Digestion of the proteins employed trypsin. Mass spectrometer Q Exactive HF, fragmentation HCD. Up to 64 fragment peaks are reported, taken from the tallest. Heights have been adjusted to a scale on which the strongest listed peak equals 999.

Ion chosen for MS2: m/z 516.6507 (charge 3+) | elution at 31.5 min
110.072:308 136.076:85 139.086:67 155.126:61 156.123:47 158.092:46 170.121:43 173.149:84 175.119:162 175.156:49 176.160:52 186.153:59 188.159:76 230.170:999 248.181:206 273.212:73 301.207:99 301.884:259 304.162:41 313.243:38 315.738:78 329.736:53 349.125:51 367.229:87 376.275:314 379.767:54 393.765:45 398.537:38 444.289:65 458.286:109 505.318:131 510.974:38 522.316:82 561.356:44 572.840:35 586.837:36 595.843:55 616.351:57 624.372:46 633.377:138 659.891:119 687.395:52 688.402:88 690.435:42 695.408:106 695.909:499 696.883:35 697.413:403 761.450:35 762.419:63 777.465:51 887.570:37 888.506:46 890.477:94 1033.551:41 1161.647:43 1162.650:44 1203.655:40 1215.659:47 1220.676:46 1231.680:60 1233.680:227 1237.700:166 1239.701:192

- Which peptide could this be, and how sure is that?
    (+229.16)-AK(+229.16)QEQEK(+229.16) [secure]

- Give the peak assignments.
  230.170  tag ion
376.275  y1
633.377  y3
505.318  y2
458.286  b4++
301.207  b1
890.477  y5
522.316  b5++
273.212  a1
762.419  y4
616.351  y3-NH3
329.736  b2++
624.372  y6++
393.765  b3++
510.974  parent-NH3+++
586.837  b6++

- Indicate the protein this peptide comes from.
  RNA polymerase-associated protein CTR9 homolog (Ctr9, Q62018), residues 843 to 849.

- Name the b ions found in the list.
  b1, b2, b3, b4, b5 and b6.

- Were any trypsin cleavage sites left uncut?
  1, C-terminal to K2.